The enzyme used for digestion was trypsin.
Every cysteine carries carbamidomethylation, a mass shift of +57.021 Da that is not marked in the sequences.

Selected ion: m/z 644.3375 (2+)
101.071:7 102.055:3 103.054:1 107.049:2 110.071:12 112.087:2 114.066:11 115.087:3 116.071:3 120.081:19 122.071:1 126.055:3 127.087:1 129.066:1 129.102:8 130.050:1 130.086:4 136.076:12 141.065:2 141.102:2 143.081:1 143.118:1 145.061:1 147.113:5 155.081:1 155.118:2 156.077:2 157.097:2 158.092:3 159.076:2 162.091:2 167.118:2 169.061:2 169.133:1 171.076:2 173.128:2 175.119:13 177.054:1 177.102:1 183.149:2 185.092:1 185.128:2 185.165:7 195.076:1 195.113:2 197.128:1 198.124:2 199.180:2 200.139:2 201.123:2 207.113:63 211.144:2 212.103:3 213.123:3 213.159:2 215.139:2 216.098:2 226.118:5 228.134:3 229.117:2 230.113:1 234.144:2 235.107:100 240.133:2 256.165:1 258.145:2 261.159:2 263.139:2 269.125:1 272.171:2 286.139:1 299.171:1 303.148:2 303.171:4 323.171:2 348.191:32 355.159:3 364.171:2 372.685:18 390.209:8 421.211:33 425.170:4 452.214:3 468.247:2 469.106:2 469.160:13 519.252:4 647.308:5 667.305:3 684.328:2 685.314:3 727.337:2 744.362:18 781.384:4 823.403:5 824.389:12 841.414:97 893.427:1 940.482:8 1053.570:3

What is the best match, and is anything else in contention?
SFLVPPQESQR - near certain

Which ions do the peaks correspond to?
immonium Q (101.071); immonium E (102.055); immonium R-17 (112.087); immonium F (120.081); y1-17 (158.092); internal PP-28 (167.118); internal VP-28 (169.133); y1 (175.119); internal LV-28 (185.165); internal PP (195.113); internal VP (197.128); internal PQ-28 (198.124); a2 (207.113); internal LV (213.159); internal SQ (216.098); internal PQ (226.118); b2 (235.107); internal FL (261.159); internal PPQ (323.171); b3 (348.191); internal PQE (355.159); y6-17^2+ (364.171); y6^2+ (372.685); y3 (390.209); y7^2+ (421.211); internal PPQE (452.214); y4 (519.252); y5 (647.308); internal PPQESQ (667.305); y6-17 (727.337); y6 (744.362); y7-18 (823.403); y7-17 (824.389); y7 (841.414); y8 (940.482); y9 (1053.570)

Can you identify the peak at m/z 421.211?
The annotation at m/z 421.211 is y7^2+, which stands for the last 7 residues (PPQESQR), charge 2+.

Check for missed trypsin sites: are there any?
None.

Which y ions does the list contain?
y1, y3, y4, y5, y6, y7, y8 and y9.

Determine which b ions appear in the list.
b2 and b3.